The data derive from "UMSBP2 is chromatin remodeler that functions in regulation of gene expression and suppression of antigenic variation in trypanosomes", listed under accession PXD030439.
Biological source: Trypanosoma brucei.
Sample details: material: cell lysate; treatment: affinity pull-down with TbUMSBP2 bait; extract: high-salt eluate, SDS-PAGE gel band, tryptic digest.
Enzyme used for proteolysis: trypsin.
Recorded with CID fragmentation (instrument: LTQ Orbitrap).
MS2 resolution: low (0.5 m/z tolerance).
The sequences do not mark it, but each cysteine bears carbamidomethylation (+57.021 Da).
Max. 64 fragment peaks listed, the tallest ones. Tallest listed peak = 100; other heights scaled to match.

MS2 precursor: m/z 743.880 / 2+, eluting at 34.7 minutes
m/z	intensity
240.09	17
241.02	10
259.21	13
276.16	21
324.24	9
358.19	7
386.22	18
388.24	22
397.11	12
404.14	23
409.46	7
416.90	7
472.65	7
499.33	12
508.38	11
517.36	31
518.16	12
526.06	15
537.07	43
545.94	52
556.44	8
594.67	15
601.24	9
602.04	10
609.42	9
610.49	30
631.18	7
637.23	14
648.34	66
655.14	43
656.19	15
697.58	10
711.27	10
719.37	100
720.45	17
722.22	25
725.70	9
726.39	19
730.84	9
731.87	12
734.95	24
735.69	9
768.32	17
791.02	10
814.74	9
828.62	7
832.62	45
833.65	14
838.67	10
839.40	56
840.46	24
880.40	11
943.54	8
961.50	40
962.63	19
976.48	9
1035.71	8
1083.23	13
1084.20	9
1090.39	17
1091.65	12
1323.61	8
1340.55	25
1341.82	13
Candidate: (pyro)-QGVEEELAMLKEK (0.99)
PTMs: cyclisation to pyroglutamate on the N-terminus
Formula: C64H107N15O23S
Calculated monoisotopic mass: 1485.7385 Da
Matched intensity: 66%
Bond coverage: 10 of 12
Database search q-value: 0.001
From protein: 73 kDa paraflagellar rod protein (PFRC, Q26789)
Position in protein: 487-499
Species: Trypanosoma brucei
Residues whose order the peaks leave open: Q1-V3
Fragment ions:
240.09	17	a(3)
241.02	10	unassigned
259.21	13	unassigned
276.16	21	y(2)
324.24	9	unassigned
358.19	7	unassigned
386.22	18	y(3)-H2O
388.24	22	unassigned
397.11	12	b(4)
404.14	23	y(3)
409.46	7	unassigned
416.90	7	y(7)++
472.65	7	unassigned
499.33	12	y(4)-H2O
508.38	11	unassigned
517.36	31	y(4)
518.16	12	unassigned
526.06	15	b(5)
537.07	43	unassigned
545.94	52	y(9)++
556.44	8	unassigned
594.67	15	unassigned
601.24	9	unassigned
602.04	10	unassigned
609.42	9	unassigned
610.49	30	y(10)++
631.18	7	y(5)-NH3
637.23	14	b(6)-H2O
648.34	66	y(5)
655.14	43	b(6)
656.19	15	b(6) isotope
697.58	10	unassigned
711.27	10	unassigned
719.37	100	y(6)
720.45	17	y(6) isotope
722.22	25	unassigned
725.70	9	unassigned
726.39	19	unassigned
730.84	9	unassigned
731.87	12	unassigned
734.95	24	p-H2O++
735.69	9	unassigned
768.32	17	b(7)
791.02	10	unassigned
814.74	9	unassigned
828.62	7	unassigned
832.62	45	y(7)
833.65	14	y(7) isotope
838.67	10	unassigned
839.40	56	b(8)
840.46	24	b(8) isotope
880.40	11	unassigned
943.54	8	y(8)-H2O
961.50	40	y(8)
962.63	19	y(8) isotope
976.48	9	unassigned
1035.71	8	unassigned
1083.23	13	unassigned
1084.20	9	unassigned
1090.39	17	y(9)
1091.65	12	unassigned
1323.61	8	b(12)-NH3
1340.55	25	b(12)
1341.82	13	unassigned